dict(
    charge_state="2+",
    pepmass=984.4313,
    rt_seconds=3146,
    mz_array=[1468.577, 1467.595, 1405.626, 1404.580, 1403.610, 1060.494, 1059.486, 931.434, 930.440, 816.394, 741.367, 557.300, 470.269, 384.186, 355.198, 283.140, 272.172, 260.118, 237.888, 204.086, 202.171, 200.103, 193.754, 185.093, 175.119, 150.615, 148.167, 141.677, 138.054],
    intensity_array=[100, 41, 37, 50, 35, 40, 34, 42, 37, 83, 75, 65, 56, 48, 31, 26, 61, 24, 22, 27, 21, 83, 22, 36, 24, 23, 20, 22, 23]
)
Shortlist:
1. AQTTVTC[Carbamidomethyl]M[Oxidation]ENGW[Oxidation]SPTPR: 75%
Measured neutral mass: 1966.848 Da
Peak identities:
- y(1), 175.119
- int SP, 185.093
- b(2), 200.103
- y(2), 272.172
- b(3)-H2O, 283.140
- b(4)-H2O, 384.186
- y(4), 470.269
- y(5), 557.300
- y(6)-H2O, 741.367
- y(7), 816.394
- y(8), 930.440
- y(9), 1059.486
- y(9) M+1, 1060.494
- y(12), 1467.595

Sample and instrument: The sample was sourced from Homo sapiens. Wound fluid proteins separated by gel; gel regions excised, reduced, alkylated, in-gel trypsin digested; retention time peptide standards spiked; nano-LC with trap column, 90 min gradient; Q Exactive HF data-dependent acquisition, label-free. Conditions of this sample: material: wound fluid; clinical group: fingertip amputation wound; treatment: silicone finger cap. Proteolysis was carried out with trypsin. Note that the instrument was Q Exactive HF.